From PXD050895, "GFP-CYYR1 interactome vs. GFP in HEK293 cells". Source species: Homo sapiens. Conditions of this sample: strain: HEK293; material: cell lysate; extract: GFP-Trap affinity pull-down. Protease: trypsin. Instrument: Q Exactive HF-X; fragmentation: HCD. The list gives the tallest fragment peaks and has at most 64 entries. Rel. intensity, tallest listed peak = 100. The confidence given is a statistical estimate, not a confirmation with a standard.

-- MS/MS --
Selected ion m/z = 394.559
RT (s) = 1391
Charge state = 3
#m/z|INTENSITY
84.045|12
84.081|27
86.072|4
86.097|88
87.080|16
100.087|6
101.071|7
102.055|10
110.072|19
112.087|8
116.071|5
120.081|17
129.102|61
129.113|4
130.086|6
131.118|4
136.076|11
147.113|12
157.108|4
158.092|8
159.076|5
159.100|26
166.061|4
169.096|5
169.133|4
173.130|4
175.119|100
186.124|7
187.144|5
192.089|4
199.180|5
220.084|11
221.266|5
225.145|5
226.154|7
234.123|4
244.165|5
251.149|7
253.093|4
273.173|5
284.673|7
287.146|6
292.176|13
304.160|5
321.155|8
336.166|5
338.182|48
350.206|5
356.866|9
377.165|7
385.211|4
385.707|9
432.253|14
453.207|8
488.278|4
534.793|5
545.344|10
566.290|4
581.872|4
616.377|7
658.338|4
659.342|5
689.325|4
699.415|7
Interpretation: LHDSLAIERK 0.99
Modified residues: none
Bonds covered: 7 of 9
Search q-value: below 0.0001
From protein: Signal peptidase complex subunit 2 (SPCS2, Q15005)
Organism: Homo sapiens
Peaks accounted for:
ion	m/z
y1 +K	147.11
y3 +ER	432.25
y4 +I	545.34
y4²⁺	273.17
y5 +A	616.38
y9²⁺	534.79
y9³⁺	356.87
b2 +LH	251.15
b4 +DS	453.21
b5 +L	566.29
y1-H2O	129.10
y1-NH3	130.09
a3	338.18
imm E-H2O	84.05
imm K-NH3	84.08
imm L/I	86.10
imm E	102.06
imm H	110.07
imm R-NH3	112.09
imm R	129.11